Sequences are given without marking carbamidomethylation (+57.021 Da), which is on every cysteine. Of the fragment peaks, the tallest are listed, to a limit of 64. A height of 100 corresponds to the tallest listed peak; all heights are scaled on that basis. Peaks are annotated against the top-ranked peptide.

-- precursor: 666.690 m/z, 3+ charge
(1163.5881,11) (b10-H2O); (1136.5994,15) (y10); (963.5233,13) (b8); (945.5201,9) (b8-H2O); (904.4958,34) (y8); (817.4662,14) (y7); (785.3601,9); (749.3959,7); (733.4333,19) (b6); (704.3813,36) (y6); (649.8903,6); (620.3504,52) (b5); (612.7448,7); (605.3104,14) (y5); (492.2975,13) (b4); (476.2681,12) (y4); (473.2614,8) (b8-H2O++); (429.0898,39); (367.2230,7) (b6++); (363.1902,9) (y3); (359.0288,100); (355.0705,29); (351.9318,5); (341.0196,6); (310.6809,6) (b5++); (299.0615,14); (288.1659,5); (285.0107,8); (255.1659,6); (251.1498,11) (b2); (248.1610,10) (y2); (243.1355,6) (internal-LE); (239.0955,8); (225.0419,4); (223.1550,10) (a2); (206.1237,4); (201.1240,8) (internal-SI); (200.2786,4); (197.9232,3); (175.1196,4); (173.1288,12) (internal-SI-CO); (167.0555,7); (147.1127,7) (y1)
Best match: HILQQLETMSIVELDTK
Estimated probability: 99%
Formula: C87H148N22O29S
Calculated monoisotopic mass: 1997.0503 Da
Explained intensity: 55%
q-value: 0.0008
Protein: Small ribosomal subunit protein eS19y (RPS19B, Q9LF30)
Protein positions: 103-119
Taxon: Arabidopsis thaliana
Observed mass: 1997.048 Da

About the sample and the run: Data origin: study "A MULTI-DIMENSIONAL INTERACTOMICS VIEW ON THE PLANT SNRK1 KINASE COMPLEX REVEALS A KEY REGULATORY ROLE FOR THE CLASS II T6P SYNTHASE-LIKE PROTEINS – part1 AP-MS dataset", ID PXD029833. Organism(s): Arabidopsis thaliana. The study maps the protein interaction landscape of the plant SnRK1 kinase complex in Arabidopsis. This part holds affinity purification–mass spectrometry runs of GSrhino-tagged SnRK1 subunits and interactors, expressed in cell cultures or seedlings, with some experiments using DSP cross-linking or digitonin. Digestion protease: trypsin.